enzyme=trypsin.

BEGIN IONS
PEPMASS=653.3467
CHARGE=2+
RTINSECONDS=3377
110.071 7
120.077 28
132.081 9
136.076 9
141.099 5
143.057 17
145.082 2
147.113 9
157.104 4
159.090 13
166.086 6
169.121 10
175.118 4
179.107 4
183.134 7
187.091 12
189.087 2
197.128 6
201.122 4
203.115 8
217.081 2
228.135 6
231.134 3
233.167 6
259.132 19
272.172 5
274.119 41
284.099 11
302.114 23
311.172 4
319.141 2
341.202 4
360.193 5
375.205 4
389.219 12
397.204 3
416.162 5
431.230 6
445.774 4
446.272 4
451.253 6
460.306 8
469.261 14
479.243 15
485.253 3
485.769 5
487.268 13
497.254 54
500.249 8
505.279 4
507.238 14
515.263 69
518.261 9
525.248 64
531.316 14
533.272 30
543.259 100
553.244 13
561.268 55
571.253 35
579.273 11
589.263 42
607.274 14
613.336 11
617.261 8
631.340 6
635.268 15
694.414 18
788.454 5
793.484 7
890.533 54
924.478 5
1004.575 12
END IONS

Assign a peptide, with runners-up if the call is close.
DWNPVYASILK [very strong]

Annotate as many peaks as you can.
136.076 Y immonium; 147.113 y1; 159.090 W immonium; 274.119 a2; 284.099 b2-H2O; 302.114 b2; 311.172 int NPV; 360.193 int PVY; 416.162 b3; 431.230 int PVYA; 445.774 y8++; 446.272 y8++ isotope; 460.306 y4; 497.254 int WNPV; 518.261 int PVYAS; 694.414 y6; 793.484 y7; 890.533 y8; 1004.575 y9

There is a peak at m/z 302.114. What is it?
m/z 302.114 is labelled b2, which refers to the first 2 residues (DW), charge 1+.

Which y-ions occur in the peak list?
y1, y4, y6, y7, y8 and y9.

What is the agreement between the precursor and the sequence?
theoretical_mz=653.3455; error=+1.8 ppm.

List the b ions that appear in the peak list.
b2 and b3.